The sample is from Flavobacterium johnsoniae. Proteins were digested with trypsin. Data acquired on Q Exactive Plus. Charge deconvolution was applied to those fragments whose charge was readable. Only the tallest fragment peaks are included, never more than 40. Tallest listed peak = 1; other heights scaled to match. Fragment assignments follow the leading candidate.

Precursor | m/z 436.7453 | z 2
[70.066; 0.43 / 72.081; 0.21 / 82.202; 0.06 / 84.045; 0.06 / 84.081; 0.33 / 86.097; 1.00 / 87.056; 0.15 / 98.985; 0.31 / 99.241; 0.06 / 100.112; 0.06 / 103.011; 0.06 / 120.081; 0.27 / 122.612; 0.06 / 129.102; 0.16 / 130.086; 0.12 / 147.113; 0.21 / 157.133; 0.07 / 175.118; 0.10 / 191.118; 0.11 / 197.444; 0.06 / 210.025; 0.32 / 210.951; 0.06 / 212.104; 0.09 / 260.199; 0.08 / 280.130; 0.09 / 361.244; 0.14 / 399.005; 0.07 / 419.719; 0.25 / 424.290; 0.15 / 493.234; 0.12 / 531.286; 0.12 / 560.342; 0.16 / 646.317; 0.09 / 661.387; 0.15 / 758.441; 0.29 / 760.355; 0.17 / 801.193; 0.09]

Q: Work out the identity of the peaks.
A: 70.066 -> imm(P); 84.045 -> imm(Q-NH3); 84.081 -> imm(K-NH3); 86.097 -> imm(L/I); 87.056 -> a1; 129.102 -> y1-H2O; 130.086 -> y1-NH3; 147.113 -> y1; 212.104 -> b2; 260.199 -> y2; 361.244 -> y3; 560.342 -> y5; 661.387 -> y6; 758.441 -> y7

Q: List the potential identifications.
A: NPTAQTLK, 99%

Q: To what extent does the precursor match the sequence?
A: The calculated value is m/z 436.7454, and the resulting error is -0.3 ppm.

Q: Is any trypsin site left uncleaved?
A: The peptide contains none.

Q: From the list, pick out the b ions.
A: b2.